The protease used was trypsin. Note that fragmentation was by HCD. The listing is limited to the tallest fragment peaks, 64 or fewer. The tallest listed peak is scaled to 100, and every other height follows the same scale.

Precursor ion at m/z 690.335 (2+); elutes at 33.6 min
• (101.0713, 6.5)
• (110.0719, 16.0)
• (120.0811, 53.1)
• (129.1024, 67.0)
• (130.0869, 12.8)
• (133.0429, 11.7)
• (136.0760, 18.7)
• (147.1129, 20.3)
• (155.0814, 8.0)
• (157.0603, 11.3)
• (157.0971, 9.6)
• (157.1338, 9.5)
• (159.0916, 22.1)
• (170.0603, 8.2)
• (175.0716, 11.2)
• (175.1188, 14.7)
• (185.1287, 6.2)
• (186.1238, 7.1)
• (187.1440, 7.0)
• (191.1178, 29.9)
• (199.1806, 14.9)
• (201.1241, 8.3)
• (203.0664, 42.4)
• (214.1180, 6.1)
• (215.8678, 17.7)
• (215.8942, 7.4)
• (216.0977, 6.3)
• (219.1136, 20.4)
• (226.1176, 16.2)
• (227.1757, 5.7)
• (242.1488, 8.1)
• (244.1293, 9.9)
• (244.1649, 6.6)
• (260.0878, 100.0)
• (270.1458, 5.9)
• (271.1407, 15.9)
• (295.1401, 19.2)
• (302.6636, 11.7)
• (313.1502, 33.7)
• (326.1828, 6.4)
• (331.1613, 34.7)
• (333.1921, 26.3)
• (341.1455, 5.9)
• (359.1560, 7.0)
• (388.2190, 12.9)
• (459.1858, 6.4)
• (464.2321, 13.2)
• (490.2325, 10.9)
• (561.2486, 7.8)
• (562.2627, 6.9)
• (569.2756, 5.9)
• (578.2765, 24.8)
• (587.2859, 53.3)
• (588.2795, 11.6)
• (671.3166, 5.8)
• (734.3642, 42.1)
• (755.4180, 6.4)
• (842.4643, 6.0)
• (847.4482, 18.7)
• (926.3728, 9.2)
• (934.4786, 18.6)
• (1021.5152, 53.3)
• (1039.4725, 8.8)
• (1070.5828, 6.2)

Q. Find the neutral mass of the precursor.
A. In daltons, 1378.655, from (m/z − 1.00728) × 2.

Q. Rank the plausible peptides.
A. SDGVSSLGVNMWK
Probability correct: 99%

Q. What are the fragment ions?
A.
b3	260.0878
y1-H2O	129.1024
y9	1021.5152
b2	203.0664
y6	734.3642
a4	331.1613
y2	333.1921
y4	578.2765
immonium W	159.0916
y1	147.1129
y7	847.4482
y8	934.4786
internal GVS-H2O	226.1176
internal GVN	271.1407
y3	464.2321
y1-NH3	130.0869
a2	175.0716
internal GVS	244.1293
y4-NH3	561.2486
b4	359.1560
b4-H2O	341.1455

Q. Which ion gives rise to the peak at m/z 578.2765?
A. The ion y4 gives the peak at m/z 578.2765; it corresponds to the last 4 residues (NMWK), charge 1+.

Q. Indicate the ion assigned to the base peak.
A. m/z 260.0878 corresponds to b3, i.e. the first 3 residues (SDG), charge 1+.

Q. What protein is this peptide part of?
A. Calponin (A0A068Y8M5), residues 85 to 97.